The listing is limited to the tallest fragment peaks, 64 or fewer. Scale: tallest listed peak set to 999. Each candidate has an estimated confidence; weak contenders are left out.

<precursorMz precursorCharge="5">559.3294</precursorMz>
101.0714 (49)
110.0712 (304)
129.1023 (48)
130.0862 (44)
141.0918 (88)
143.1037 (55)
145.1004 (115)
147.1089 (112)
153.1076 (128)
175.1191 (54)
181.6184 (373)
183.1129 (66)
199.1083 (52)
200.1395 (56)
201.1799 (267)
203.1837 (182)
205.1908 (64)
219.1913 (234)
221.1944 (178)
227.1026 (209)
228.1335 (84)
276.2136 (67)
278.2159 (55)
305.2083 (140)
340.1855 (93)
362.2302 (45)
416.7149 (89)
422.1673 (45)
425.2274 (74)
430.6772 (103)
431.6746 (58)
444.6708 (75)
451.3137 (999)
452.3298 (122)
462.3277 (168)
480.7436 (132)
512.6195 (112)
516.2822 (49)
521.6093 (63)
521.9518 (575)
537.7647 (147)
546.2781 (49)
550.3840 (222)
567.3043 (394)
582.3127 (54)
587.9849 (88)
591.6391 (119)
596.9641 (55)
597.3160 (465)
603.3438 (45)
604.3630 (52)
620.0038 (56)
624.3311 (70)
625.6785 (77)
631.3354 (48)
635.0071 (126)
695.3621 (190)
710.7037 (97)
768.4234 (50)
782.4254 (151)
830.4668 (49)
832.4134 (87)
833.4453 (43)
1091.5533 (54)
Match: [iTRAQ8plex]-FDQHQNK[iTRAQ8plex]PE[Carbamidomethyl]ILNLVK[iTRAQ8plex]
Assignment confidence: moderate, 65%
Other contenders: something unlisted, very low, 35%
Peak labels:
451.3137,y1
550.3840,y2
567.3043,b2
695.3621,b3
832.4134,b4
416.7149,b4^2
480.7436,b5^2
537.7647,b6^2
597.3160,b9^3
635.0071,b10^3
624.3311,int(PE[Carbamidomethyl]ILN)
830.4668,int(NK[iTRAQ8plex]PE[Carbamidomethyl])
101.0714,imm Q
110.0712,imm H
305.2083,intact tag

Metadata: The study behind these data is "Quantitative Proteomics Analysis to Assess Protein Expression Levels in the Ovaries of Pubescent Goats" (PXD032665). The sample material stems from Capra hircus. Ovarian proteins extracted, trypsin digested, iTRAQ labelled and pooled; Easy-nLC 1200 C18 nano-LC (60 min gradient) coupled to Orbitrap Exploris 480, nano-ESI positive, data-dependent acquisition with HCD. Conditions of this sample: strain: Anhui white goat; material: ovary; itraq mix: prepubertal and pubertal ovaries. Cleaved with trypsin.